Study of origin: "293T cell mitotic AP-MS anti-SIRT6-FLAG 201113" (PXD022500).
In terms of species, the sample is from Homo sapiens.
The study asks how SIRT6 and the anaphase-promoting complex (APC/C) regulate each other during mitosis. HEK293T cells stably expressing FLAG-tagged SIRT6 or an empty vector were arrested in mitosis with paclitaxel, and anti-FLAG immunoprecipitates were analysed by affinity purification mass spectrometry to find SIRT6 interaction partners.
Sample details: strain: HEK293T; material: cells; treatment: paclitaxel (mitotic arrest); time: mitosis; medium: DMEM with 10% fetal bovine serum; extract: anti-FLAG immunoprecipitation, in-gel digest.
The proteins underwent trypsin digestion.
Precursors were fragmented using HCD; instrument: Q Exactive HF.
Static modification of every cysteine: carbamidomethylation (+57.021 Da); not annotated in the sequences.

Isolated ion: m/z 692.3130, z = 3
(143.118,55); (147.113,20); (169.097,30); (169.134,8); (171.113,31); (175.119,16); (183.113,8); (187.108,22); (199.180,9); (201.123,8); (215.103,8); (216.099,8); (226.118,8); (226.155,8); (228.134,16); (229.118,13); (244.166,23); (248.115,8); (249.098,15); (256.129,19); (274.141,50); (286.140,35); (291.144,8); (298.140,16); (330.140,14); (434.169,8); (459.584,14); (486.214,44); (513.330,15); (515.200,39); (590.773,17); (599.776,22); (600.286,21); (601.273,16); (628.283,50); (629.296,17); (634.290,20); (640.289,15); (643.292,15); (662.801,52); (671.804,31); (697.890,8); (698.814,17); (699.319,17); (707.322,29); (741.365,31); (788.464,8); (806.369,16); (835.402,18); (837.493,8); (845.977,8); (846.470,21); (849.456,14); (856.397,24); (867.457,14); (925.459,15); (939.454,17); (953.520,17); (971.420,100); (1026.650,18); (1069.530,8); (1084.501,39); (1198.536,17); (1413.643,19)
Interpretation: (+27.99)-HPHDIIDDINSGAVECPAS, fairly high
Modifications: formylation on the N-terminus
Molecular formula: C86H131N25O33S
Precursor mass error: +5.3 ppm
Intensity explained: 65%
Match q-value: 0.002
Species: Homo sapiens
Neutral mass: 2073.917 Da
Peak labels:
(143.118,55) [int AV-CO]; (147.113,20) [?]; (169.097,30) [int PA]; (169.134,8) [?]; (171.113,31) [int AV]; (175.119,16) [?]; (183.113,8) [?]; (187.108,22) [?]; (199.180,9) [?]; (201.123,8) [int DI-CO]; (215.103,8) [?]; (216.099,8) [int SGA]; (226.118,8) [?]; (226.155,8) [?]; (228.134,16) [int IN]; (229.118,13) [int DI]; (244.166,23) [?]; (248.115,8) [?]; (249.098,15) [b4-H2O²⁺]; (256.129,19) [y3-H2O]; (274.141,50) [y3]; (286.140,35) [?]; (291.144,8) [?]; (298.140,16) [?]; (330.140,14) [int NSGA]; (434.169,8) [y4]; (459.584,14) [?]; (486.214,44) [b8²⁺]; (513.330,15) [?]; (515.200,39) [b4]; (590.773,17) [b10-H2O²⁺]; (599.776,22) [b10²⁺]; (600.286,21) [a5]; (601.273,16) [?]; (628.283,50) [b5]; (629.296,17) [?]; (634.290,20) [b11-H2O²⁺]; (640.289,15) [?]; (643.292,15) [b11²⁺]; (662.801,52) [b12-H2O²⁺]; (671.804,31) [b12²⁺]; (697.890,8) [?]; (698.814,17) [b13-NH3²⁺]; (699.319,17) [b13-NH3²⁺ 13C]; (707.322,29) [b13²⁺]; (741.365,31) [b6]; (788.464,8) [?]; (806.369,16) [?]; (835.402,18) [?]; (837.493,8) [?]; (845.977,8) [?]; (846.470,21) [?]; (849.456,14) [?]; (856.397,24) [b7]; (867.457,14) [?]; (925.459,15) [?]; (939.454,17) [?]; (953.520,17) [?]; (971.420,100) [b8]; (1026.650,18) [?]; (1069.530,8) [?]; (1084.501,39) [b9]; (1198.536,17) [b10]; (1413.643,19) [b13]